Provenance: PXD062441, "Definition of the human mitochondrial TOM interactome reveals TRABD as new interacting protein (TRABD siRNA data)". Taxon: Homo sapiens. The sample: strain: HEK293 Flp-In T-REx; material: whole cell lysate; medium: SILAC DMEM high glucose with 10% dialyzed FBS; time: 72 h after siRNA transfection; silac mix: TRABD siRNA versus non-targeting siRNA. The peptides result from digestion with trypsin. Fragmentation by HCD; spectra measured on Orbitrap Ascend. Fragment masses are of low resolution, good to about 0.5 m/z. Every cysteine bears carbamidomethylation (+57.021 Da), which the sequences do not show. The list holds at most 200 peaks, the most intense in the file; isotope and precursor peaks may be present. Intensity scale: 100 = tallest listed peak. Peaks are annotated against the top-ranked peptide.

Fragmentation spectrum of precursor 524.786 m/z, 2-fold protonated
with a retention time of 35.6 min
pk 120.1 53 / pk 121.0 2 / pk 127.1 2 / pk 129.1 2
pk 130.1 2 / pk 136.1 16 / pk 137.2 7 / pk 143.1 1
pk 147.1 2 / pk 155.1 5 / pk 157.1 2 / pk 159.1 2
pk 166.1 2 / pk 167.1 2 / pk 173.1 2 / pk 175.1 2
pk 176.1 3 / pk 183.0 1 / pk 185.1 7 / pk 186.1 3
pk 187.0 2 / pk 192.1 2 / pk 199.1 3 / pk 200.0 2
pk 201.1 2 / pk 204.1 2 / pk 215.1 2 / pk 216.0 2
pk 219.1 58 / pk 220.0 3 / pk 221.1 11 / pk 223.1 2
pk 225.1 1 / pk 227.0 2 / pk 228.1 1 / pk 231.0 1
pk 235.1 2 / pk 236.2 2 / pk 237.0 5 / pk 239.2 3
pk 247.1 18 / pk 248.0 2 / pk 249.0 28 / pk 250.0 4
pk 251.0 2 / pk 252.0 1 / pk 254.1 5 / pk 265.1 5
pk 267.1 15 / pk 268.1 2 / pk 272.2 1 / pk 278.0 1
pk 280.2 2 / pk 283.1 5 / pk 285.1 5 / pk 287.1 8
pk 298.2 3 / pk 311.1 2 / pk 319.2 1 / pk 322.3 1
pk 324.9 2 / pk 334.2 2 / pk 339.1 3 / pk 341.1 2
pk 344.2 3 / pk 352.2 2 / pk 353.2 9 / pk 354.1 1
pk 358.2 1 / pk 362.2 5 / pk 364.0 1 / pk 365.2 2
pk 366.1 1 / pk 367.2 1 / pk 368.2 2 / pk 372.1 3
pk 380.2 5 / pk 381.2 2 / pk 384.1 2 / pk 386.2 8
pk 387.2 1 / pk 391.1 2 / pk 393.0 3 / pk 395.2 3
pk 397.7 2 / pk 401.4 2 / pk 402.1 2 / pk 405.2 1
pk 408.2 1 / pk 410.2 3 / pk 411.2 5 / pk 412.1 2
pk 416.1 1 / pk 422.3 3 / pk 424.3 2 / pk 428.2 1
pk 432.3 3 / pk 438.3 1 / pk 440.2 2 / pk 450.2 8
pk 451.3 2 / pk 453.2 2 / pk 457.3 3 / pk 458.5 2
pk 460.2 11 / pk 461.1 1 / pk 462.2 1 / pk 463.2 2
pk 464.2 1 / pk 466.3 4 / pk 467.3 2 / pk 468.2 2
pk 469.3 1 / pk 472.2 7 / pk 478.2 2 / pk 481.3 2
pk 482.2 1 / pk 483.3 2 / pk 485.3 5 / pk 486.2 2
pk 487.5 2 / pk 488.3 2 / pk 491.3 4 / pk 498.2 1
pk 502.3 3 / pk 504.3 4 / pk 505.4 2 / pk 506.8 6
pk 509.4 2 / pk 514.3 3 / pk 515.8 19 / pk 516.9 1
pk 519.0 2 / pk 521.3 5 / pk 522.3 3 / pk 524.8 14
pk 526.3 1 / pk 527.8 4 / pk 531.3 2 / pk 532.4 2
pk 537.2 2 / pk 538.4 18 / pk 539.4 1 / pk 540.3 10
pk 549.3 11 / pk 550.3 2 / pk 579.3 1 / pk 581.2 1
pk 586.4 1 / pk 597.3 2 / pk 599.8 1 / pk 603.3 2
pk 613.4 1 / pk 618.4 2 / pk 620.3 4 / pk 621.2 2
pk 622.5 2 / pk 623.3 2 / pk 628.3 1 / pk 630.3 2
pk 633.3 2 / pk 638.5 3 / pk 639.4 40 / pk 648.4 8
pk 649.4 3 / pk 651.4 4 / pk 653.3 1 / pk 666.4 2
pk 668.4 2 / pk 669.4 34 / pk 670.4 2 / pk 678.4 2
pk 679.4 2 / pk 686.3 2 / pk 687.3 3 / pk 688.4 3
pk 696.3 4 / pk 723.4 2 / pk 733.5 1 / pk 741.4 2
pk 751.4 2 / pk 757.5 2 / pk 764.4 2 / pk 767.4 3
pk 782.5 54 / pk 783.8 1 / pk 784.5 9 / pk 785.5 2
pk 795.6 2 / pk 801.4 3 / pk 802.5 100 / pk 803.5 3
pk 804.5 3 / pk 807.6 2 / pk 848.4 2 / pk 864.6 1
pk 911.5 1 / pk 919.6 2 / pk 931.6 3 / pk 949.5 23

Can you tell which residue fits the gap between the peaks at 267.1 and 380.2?
Subtraction gives 113.1, which matches the residue mass of leucine or isoleucine (L/I) (113.1).

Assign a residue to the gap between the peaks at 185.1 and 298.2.
The gap comes to 113.1. The residue that fits is leucine or isoleucine (L/I), residue mass 113.1.

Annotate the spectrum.
185.1: y1
239.2: a2
249.0: b2-H2O
267.1: b2
298.2: y2
362.2: b3-H2O
380.2: b3
460.2: y7++
491.3: b4-H2O
515.8: p-H2O++
540.3: y4
620.3: b5-H2O
621.2: b5-H2O isotope
651.4: y5-H2O
669.4: y5
670.4: y5 isotope
782.5: y6

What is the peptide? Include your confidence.
EHIEELLR(+10.01)
Confidence in the match: confident